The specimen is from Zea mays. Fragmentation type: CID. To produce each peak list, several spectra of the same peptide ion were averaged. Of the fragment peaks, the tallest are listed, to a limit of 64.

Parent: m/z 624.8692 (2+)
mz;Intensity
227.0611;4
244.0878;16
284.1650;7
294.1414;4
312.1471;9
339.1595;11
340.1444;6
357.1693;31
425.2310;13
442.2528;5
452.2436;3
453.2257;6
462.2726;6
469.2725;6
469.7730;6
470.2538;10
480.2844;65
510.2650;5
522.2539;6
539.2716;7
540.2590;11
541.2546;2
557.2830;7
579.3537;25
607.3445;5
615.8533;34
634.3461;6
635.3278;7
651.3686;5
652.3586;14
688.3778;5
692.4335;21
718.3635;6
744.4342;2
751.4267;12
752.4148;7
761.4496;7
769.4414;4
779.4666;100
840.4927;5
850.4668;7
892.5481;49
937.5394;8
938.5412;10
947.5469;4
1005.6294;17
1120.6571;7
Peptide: QDIISLVPVHK
Confidence: almost certain
Modifications: none | Elemental formula: C57H97N15O16 | Monoisotopic mass: 1247.7238 Da | Bonds covered: 8 of 10
What each peak is: 227.0611 b2-NH3, 244.0878 b2, 284.1650 y2, 339.1595 b3-H2O, 340.1444 b3-NH3, 357.1693 b3, 442.2528 a4, 452.2436 b4-H2O, 453.2257 b4-NH3, 462.2726 y4-H2O, 470.2538 b4, 480.2844 y4, 539.2716 b5-H2O, 540.2590 b5-NH3, 541.2546 b5-NH3 iso1, 557.2830 b5, 579.3537 y5, 615.8533 precursor-H2O^2, 652.3586 b6-H2O, 692.4335 y6, 751.4267 b7-H2O, 752.4148 b7-NH3, 761.4496 y7-H2O, 769.4414 b7, 779.4666 y7, 892.5481 y8, 947.5469 b9-H2O, 1005.6294 y9, 1120.6571 y10